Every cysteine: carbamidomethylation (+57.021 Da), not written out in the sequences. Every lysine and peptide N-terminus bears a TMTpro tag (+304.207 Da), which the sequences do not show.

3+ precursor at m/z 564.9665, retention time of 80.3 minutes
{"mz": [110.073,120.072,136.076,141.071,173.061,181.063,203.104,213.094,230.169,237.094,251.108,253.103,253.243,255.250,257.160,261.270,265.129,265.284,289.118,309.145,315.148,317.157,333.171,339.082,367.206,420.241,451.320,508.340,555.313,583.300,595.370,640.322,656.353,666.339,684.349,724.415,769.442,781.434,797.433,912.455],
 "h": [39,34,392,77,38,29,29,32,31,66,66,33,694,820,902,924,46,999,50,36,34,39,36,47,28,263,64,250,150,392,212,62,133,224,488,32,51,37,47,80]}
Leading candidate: DYTLDGESGK (confidence 0.99)
Elemental formula: C61[13C]14H119N13[15N]4O26 | Error: -5.1 ppm | Intensity explained: 35% | Bond coverage: 9 of 9 | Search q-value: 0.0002 | Measured neutral mass: 1691.878 Da | Residues the ladder does not order: none
Matched peaks: 136.076 [imm Y] | 420.241 [b(1)] | 451.320 [y(1)] | 508.340 [y(2)] | 555.313 [a(2)] | 583.300 [b(2)] | 595.370 [y(3)] | 656.353 [a(3)] | 666.339 [b(3)-H2O] | 684.349 [b(3)] | 724.415 [y(4)] | 769.442 [a(4)] | 781.434 [y(5)] | 797.433 [b(4)] | 912.455 [b(5)]

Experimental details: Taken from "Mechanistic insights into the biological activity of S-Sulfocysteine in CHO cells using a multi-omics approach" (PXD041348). The sample is from Cricetulus griseus. Experimental condition: run type: fraction series; strain: CHO-K1 GS; material: cells; extract: tryptic peptides, high pH reversed-phase fraction; fraction: fraction 2. Enzymatic digestion was performed using trypsin. The measurements were made on timsTOF Pro.